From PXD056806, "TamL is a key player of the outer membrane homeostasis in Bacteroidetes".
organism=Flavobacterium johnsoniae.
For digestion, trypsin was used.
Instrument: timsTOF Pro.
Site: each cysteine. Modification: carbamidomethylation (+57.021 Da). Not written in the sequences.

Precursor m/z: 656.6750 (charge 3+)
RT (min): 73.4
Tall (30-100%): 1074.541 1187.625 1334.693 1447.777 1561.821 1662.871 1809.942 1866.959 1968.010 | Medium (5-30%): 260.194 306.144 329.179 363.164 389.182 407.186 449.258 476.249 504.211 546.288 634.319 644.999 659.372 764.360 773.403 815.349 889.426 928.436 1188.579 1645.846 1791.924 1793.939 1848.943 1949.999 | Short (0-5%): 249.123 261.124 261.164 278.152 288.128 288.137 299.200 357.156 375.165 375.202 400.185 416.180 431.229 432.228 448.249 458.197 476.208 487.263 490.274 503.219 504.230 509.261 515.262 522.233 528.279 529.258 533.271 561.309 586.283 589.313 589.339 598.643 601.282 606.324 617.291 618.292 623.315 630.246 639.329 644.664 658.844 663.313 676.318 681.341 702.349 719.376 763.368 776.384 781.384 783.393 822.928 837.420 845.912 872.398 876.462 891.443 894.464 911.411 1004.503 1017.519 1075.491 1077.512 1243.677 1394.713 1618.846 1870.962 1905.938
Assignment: TGFTNLFLGKDDLGNDIK
Probability correct: 99%
Precursor error: +1.6 ppm; Matched intensity: 78%; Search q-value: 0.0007; From protein: Outer membrane protein beta-barrel domain-containing protein (SAMN05444388_102608, A0A1M6WKS6); Species: Flavobacterium johnsoniae; Specificity: one end was not made by the enzyme
Fragment matches:
ion	m/z
y2	260.194
y5	546.288
y6	659.372
y8	889.426
y9	1017.519
y9++	509.261
y10	1074.541
y11	1187.625
y12	1334.693
y13	1447.777
y14	1561.821
y15	1662.871
y16	1809.942
y17	1866.959
b3	306.144
b6	634.319
b7	781.384
b8	894.464
y5-H2O	528.279
y5-NH3	529.258
y8-NH3	872.398
y12-H2O++	658.844
y15-NH3	1645.846
y15-H2O++	822.928
y16-H2O	1791.924
y17-H2O	1848.943
b3-H2O	288.137
b4-H2O	389.182
b5-NH3	504.211
b6-NH3	617.291
b7-NH3	764.360
b8-H2O	876.462
b16-H2O++	845.912
a3	278.152
a6	606.324
precursor	1968.010
internal FT	249.123
internal TNL	329.179
internal FTN	363.164
internal NLF	375.202
internal DLGN	400.185
internal GKDD	416.180
internal FTNL	476.249